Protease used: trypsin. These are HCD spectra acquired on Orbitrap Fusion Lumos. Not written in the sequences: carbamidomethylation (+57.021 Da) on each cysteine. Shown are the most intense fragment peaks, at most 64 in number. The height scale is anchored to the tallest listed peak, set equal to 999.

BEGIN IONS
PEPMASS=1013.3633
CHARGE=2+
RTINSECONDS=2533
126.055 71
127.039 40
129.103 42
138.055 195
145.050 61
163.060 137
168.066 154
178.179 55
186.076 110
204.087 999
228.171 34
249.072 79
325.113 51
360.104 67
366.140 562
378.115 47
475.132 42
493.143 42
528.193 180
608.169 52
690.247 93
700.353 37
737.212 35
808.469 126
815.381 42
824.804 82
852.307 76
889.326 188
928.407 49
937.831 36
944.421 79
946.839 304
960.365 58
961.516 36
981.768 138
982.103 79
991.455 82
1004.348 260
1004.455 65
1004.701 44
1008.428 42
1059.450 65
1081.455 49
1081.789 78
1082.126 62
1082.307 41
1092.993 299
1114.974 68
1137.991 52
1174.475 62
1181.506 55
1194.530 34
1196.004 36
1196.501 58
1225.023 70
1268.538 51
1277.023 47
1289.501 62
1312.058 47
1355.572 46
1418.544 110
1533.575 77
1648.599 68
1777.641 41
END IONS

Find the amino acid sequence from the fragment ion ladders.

Taking the precursor at m/z 1013.3633 with its charge of 2+, we get a neutral mass of 2024.712 Da.

Here is the y series, read from the C-terminus and starting from water plus a proton (19.018):
y2 249.072: +230.054 = possibly D + D
y3 378.115: +129.043 = E
y4 493.143: +115.028 = D
y5 608.169: +115.026 = D
y6 737.212: +129.043 = E
Between the last y ion and the whole peptide (MH+): 1288.51 = a gap, not read here

The b series is read from the N-terminus and starts from a proton (1.007):
b2 228.171: +227.164 = perhaps K + V (order unknown)
b 700.353: +472.182 = a gap, not read here
b 815.381: +115.028 = D
b 944.421: +129.040 = E
b 1059.450: +115.029 = D
b 1174.475: +115.025 = D
b 1289.501: +115.026 = D
b 1418.544: +129.043 = E
b 1533.575: +115.031 = D
b 1648.599: +115.024 = D
b 1777.641: +129.042 = E
MH+ less water exceeds the last b ion by 230.07, corresponding to possibly D + D

These singly charged ions give only part of the sequence: (227.164 Da)(472.182 Da)DEDDDEDDE(230.054 Da).

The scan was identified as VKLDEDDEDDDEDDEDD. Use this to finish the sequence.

VK accounts for the 227.164 gap (calc. 227.163).
LDED accounts for the 472.182 gap (calc. 472.181).
DD accounts for the 230.054 gap (calc. 230.054).
The peptide's calculated mass is 2024.698 Da.

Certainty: 99%
Peak annotations: b2 (228.171), y2 (249.072), y3-H2O (360.104), y3 (378.115), y4-H2O (475.132), y4 (493.143), y5 (608.169), b6 (700.353), y6 (737.212), b7 (815.381), b14²⁺ (824.804), b15²⁺ (889.326), b16-H2O²⁺ (937.831), b8 (944.421), b16²⁺ (946.839), prec-H2O²⁺ (1004.348), b9 (1059.450), b10 (1174.475), b11 (1289.501), b12 (1418.544), b13 (1533.575), b14 (1648.599), b15 (1777.641)